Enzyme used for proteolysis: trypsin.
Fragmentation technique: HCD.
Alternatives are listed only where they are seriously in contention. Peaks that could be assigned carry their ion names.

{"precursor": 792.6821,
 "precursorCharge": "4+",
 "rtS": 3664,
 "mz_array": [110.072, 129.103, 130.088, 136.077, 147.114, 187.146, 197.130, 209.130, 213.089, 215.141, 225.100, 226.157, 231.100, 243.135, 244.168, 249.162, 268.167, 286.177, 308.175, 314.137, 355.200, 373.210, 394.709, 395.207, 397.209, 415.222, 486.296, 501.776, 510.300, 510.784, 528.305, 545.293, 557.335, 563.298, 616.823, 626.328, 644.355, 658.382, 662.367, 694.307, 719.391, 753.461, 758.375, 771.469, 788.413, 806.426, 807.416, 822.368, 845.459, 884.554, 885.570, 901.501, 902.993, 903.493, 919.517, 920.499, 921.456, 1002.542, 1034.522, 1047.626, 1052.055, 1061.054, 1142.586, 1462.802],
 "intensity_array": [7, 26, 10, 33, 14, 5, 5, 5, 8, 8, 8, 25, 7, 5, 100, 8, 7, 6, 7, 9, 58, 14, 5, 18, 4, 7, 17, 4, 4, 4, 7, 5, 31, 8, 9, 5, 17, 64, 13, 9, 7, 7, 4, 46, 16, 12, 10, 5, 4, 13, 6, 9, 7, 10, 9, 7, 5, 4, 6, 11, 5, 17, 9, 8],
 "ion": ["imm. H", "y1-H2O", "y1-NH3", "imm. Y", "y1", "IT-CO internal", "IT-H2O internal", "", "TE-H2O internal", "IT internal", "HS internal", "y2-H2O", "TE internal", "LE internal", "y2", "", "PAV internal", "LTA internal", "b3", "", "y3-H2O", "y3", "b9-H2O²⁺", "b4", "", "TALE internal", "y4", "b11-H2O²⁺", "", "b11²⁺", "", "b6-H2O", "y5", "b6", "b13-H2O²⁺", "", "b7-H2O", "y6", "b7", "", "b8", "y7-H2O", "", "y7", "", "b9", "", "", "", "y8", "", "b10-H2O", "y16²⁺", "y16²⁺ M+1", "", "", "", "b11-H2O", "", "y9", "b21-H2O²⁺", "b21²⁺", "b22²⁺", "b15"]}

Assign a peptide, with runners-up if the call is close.
1. LGHSPAVGSITETLVQGDKTEYLLTALEPK, 99%

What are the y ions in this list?
y1, y2, y3, y4, y5, y6, y7, y8, y9 and y16.

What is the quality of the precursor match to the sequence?
The theoretical value, m/z 792.6763, yields a relative error of +7.3 ppm.

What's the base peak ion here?
Assignment for m/z 244.168: y2, i.e. the last 2 residues (PK), charge 1+.